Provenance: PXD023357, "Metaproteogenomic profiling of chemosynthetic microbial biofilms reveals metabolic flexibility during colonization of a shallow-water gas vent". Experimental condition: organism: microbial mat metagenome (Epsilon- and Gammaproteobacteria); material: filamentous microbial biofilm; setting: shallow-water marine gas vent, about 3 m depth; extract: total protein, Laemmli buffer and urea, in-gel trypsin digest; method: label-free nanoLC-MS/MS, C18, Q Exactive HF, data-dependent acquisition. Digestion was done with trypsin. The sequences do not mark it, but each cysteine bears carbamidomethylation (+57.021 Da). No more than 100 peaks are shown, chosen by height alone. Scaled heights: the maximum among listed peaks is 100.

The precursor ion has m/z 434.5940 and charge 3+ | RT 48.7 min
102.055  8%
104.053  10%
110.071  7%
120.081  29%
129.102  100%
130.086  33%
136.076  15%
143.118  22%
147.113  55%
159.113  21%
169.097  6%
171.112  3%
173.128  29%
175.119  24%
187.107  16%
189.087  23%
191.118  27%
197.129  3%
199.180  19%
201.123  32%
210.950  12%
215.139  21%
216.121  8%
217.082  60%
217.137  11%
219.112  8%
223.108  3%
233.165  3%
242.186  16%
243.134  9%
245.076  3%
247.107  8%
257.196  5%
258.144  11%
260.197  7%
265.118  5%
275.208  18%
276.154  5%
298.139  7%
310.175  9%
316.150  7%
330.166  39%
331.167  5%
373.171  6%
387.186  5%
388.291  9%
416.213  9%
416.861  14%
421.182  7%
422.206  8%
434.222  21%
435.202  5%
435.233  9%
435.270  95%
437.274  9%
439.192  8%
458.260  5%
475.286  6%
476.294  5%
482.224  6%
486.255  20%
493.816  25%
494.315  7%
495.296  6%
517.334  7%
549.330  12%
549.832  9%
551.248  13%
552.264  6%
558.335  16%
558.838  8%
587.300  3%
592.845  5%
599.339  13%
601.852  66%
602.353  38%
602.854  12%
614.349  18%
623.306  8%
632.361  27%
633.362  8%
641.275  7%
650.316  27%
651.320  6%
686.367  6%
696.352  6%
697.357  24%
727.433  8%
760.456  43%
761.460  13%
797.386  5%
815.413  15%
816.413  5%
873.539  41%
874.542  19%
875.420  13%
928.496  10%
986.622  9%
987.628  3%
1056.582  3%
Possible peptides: {"VSEIIKDEIKK": "near certain, 99%"}
Elemental formula: C58H104N14O19
Theoretical neutral mass: 1300.7602 Da
Matched intensity: 47%
Cleavages seen: 10 of 10
Stretches of unproven order: none
Fragment assignments:
ion	m/z
y1-H2O	129.10
y10^2+	601.85
y1	147.11
y6	760.46
y7	873.54
int. SEI	330.17
y10^2+ iso1	602.35
y1-NH3	130.09
y5	632.36
y8^2+	493.82
a2	159.11
int. IKDE	486.26
y7 iso1	874.54
y2	275.21
y5-H2O	614.35
y9^2+	558.34
b2	187.11
y6 iso1	761.46
y10^2+ iso2	602.85
y9-H2O^2+	549.33
y8	986.62
y7^2+	437.27
y3	388.29
y9-H2O^2+ iso1	549.83
immonium E	102.06
y9^2+ iso1	558.84
y5 iso1	633.36
b3-H2O	298.14
y8^2+ iso1	494.32
y4	517.33
b3	316.15
b2-H2O	169.10
int. KDE	373.17
y10-H2O^2+	592.85
y2-H2O	257.20
int. SEI iso1	331.17
y8 iso1	987.63